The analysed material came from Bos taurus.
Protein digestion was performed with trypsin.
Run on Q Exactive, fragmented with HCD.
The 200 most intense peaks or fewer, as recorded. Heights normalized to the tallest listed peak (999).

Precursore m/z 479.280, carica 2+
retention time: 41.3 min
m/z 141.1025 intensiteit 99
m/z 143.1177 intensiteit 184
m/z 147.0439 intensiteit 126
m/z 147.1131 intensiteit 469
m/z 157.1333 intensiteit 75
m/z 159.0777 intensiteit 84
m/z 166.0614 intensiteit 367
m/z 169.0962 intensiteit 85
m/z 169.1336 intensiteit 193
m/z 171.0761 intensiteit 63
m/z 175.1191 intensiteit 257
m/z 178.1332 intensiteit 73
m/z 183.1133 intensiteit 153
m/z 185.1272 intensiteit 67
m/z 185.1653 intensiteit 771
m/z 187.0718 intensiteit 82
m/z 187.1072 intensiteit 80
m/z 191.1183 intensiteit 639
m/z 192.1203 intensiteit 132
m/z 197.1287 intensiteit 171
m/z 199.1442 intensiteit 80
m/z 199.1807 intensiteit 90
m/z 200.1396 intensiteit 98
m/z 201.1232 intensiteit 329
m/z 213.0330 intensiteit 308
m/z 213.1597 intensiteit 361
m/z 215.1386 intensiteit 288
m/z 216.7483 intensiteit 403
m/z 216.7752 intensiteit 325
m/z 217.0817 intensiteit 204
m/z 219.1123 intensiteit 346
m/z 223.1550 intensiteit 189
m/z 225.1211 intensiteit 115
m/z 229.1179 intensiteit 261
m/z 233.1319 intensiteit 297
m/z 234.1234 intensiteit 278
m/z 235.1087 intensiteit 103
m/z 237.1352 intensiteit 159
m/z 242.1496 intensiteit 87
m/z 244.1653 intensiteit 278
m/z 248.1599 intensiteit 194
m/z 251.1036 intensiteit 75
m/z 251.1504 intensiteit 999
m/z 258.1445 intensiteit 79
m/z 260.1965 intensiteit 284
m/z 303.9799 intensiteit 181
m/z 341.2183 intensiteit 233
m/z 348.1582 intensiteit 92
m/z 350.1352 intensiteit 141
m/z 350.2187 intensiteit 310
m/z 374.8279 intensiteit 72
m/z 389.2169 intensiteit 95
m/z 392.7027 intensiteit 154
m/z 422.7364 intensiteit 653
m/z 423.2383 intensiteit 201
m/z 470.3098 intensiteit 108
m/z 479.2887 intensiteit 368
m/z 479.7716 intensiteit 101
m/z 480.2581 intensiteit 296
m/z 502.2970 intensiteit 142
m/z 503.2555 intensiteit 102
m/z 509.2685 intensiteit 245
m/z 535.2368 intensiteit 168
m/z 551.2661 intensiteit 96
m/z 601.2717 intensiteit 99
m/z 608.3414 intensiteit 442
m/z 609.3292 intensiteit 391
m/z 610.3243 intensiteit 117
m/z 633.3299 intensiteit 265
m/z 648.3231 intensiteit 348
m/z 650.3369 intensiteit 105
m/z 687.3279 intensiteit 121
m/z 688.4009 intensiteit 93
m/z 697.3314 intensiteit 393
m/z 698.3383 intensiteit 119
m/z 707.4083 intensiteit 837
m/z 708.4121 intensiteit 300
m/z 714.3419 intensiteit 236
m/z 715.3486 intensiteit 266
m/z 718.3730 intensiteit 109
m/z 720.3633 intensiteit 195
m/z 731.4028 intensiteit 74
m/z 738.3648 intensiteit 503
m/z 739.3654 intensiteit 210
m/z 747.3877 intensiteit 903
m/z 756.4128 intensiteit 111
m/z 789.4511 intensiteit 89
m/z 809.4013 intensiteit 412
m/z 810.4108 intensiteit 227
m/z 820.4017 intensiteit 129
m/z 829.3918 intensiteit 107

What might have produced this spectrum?
1. LHVVFGGTK [0.99]

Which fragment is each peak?
147.1131 [y1] | 223.1550 [a2] | 248.1599 [y2] | 251.1504 [b2] | 350.2187 [b3] | 422.7364 [y8^2+] | 423.2383 [y8^2+ 13C] | 509.2685 [y5] | 608.3414 [y6] | 707.4083 [y7] | 708.4121 [y7 13C]

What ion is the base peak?
m/z 251.1504 represents b2, namely the first 2 residues (LH), charge 1+.

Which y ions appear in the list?
y1, y2, y5, y6, y7 and y8.